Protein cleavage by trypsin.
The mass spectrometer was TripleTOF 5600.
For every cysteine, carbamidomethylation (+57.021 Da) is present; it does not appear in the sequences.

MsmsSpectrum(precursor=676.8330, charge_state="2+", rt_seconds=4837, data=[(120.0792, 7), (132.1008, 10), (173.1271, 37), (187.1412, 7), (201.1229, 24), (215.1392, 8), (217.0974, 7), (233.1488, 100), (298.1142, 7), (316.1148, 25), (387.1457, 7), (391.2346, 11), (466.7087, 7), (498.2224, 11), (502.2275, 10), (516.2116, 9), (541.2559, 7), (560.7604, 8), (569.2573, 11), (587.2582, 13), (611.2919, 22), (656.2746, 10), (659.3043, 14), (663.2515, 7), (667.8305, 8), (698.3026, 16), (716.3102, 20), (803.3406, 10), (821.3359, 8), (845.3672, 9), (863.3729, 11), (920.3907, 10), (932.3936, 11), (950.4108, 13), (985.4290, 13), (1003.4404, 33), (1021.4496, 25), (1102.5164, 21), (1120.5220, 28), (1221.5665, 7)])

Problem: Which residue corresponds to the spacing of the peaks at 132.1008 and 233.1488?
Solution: For a gap of 101.0480, the match is threonine (T), with residue mass 101.0477.

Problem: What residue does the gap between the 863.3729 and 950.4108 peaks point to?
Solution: The residue mass of serine (S) is 87.0320, which matches the gap of 87.0379.

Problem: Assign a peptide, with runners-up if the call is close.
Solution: {"TVAEDAEFSAVTL": "99%"}

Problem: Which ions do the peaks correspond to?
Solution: 233.1488: y2 | 173.1271: a2 | 1003.4404: b10-H2O | 1120.5220: b11 | 1021.4496: b10 | 316.1148: internal AED | 201.1229: b2 | 1102.5164: b11-H2O | 716.3102: b7 | 698.3026: b7-H2O | 587.2582: b6 | 950.4108: b9 | 863.3729: b8 | 498.2224: b5-H2O | 569.2573: b6-H2O | 932.3936: b9-H2O | 132.1008: y1 | 845.3672: b8-H2O | 667.8305: prec-H2O 2+ | 215.1392: y2-H2O | 120.0792: immonium F | 1221.5665: b12

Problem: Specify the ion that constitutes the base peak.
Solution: m/z 233.1488 corresponds to y2, i.e. the last 2 residues (TL), charge 1+.

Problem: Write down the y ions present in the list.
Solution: y1 and y2.